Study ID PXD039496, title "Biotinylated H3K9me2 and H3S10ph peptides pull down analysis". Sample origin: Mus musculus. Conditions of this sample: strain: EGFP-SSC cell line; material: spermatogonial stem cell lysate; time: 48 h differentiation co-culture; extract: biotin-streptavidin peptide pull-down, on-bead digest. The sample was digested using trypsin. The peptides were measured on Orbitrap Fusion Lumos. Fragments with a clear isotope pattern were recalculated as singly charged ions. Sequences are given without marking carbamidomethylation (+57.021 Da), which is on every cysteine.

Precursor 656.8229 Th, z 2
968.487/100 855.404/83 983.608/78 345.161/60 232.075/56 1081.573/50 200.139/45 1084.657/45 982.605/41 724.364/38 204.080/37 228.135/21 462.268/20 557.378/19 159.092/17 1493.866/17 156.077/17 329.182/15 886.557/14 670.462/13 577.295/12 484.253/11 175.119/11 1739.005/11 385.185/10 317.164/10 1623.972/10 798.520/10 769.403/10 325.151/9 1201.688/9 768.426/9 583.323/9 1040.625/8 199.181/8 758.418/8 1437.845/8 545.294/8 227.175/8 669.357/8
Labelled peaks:
175.119  y1 +R
462.268  y4 +VTS
577.295  y5 +D
724.364  y6 +F
855.404  y7 +M
968.487  y8 +I
1081.573  y9 +I
232.075  b2 +CA
345.161  b3 +I
204.080  a2
317.164  a3
199.181  internal-II-CO
227.175  internal-II
Possible peptides:
1. CAIIMFDVTSR: 99%
Modified residues: only the fixed ones | Molecular formula: C56H93N15O17S2 | Monoisotopic mass: 1311.6315 Da | Precursor error: -0.2 ppm | Explained intensity: 51% | Bonds covered: 7 of 10 | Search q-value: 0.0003 | Precursor neutral mass: 1311.631 Da | Specificity: one end was not made by the enzyme | Stretches of unproven order: C1-A2, V8-S10